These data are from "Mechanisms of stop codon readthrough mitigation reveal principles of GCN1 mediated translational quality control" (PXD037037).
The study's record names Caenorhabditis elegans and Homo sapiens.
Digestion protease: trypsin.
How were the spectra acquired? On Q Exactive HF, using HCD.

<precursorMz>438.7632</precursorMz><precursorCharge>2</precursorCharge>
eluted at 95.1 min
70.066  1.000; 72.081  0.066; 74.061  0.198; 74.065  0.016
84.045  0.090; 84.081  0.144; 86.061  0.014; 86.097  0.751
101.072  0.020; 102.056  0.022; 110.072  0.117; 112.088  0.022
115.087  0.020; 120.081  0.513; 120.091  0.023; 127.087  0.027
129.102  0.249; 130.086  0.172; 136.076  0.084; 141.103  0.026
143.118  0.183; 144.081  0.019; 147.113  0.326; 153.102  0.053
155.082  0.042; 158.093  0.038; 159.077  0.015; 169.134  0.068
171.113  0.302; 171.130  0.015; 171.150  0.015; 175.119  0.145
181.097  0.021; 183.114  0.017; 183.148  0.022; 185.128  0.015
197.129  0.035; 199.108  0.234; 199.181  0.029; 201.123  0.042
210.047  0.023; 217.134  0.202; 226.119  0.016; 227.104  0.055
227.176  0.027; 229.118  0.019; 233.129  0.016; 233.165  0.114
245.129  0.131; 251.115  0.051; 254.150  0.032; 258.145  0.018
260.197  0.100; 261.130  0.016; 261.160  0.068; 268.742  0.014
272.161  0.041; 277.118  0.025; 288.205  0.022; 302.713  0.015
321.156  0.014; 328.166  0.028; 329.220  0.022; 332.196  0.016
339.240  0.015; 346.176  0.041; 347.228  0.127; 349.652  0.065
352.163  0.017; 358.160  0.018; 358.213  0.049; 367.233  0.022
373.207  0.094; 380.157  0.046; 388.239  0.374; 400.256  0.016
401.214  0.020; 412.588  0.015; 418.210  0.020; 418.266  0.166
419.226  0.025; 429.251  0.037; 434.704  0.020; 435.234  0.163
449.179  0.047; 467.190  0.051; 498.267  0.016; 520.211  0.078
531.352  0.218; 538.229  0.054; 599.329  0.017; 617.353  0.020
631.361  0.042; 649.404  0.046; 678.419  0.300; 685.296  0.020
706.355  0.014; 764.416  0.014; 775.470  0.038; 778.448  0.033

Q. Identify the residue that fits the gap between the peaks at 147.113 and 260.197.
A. Delta = 113.084; match: leucine or isoleucine (L/I) (residue mass 113.084).

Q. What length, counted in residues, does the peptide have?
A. Residues: 8.

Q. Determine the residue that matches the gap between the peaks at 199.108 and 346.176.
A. It works out to 147.068, which fits phenylalanine (F) (residue mass 147.068).

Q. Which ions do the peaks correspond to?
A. 147.113 (y1 +K), 260.197 (y2 +L), 347.228 (y3 +S), 418.266 (y4 +A), 531.352 (y5 +L), 678.419 (y6 +F), 775.470 (y7 +P), 388.239 (y7^2), 199.108 (b2 +TP), 346.176 (b3 +F), 129.102 (y1-H2O), 130.086 (y1-NH3), 329.220 (y3-H2O), 400.256 (y4-H2O), 201.123 (y4-NH3^2), 181.097 (b2-H2O), 328.166 (b3-H2O), 74.061 (a1), 171.113 (a2), 159.077 (int(AS)), 185.128 (int(LA)), 217.134 (int(PF-CO)), 233.165 (int(FL-CO)), 245.129 (int(PF)), 254.150 (int(LAS-H2O)), 261.160 (int(FL)), 272.161 (int(LAS)), 332.196 (int(FLA)), 358.213 (int(PFL)), 419.226 (int(FLAS)), 429.251 (int(PFLA)), 70.066 (imm(P)), 84.081 (imm(K-NH3)), 86.097 (imm(L/I)), 120.081 (imm(F))

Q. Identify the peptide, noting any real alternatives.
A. TPFLASLK, probability 99%

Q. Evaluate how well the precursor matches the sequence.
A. Theory gives m/z 438.7631; the error is then +0.2 ppm.

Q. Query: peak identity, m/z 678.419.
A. The signal at m/z 678.419 is annotated y6: the last 6 residues (FLASLK), charge 1+.

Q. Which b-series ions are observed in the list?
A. b2 and b3.